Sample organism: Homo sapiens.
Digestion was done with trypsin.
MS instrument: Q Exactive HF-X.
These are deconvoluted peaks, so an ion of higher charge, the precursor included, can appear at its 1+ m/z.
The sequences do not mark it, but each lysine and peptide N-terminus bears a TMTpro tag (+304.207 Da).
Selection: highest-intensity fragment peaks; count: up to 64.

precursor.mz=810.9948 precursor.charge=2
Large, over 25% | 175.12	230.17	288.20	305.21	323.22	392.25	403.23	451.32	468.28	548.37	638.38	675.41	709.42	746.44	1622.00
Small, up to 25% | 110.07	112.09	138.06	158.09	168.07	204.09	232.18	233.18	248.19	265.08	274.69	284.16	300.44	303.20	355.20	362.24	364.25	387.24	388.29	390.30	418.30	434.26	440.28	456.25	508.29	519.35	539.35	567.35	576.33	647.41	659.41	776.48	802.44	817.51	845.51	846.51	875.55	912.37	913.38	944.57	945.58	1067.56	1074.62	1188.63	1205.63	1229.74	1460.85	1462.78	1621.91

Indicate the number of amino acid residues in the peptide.
10 amino acid residues.

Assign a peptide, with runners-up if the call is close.
SPSVAVVQ[Deamidated]PK
Confidence: 99%

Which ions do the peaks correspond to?
y1: 451.32
y2: 548.37
y4: 776.48
y5: 875.55
y9: 1229.74
b1: 392.25
b3: 576.33
b4: 675.41
b5: 746.44
b6: 845.51
b7: 944.57
y3-H2O: 659.41
a1: 364.25
a4: 647.41
a6: 817.51
int PSV: 284.16
int PSVA: 355.20
tag ion: 305.21
b6 iso1: 846.51